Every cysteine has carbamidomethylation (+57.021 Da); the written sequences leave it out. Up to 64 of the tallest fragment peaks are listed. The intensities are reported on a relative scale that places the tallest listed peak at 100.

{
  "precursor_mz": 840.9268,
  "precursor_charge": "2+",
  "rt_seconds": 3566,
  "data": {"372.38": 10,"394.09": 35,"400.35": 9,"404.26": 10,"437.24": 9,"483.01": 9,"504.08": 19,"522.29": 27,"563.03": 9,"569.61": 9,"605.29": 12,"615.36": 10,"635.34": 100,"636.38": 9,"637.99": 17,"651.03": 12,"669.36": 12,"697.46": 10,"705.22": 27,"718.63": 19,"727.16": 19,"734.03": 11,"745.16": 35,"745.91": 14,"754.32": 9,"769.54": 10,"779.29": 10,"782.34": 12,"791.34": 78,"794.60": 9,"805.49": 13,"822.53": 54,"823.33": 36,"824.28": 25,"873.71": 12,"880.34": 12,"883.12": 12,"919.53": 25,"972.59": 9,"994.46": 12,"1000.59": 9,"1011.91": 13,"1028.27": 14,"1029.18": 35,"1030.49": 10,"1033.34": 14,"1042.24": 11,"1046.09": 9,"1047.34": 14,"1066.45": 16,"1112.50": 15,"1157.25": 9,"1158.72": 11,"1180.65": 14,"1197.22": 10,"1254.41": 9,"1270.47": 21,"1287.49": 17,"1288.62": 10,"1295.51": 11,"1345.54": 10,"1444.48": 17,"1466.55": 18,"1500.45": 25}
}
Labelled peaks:
394.09,y3
483.01,b5-H2O
522.29,y4
615.36,b6
635.34,y5
636.38,y5 isotope
705.22,y12++
745.16,b7-NH3
791.34,y7
919.53,y8
1028.27,b10-H2O
1066.45,y9
1180.65,y10
1270.47,b12-NH3
1287.49,b12
1288.62,b12 isotope
1295.51,y11
1500.45,b14
Peptide candidates:
* GDVNDNFQGVLQNVR(+6.02) (high, 99%)
PTMs: a heavy SILAC label on R15 | Calculated mass: 1679.8323 Da | Error: +4.0 ppm | Intensity explained: 43% | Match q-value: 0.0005 | Species: Mus musculus | Observed mass: 1679.839 Da

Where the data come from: Taxonomy: Mus musculus. Conditions of this sample: strain: TtT/GF; material: cultured cells; silac mix: vehicle (light) and SB431542 TGFβ receptor I inhibitor (heavy); fraction: fraction 2. Proteolysis: trypsin. Instrument of acquisition: LTQ Orbitrap. Low-resolution MS/MS; allow 0.5 m/z on fragment masses.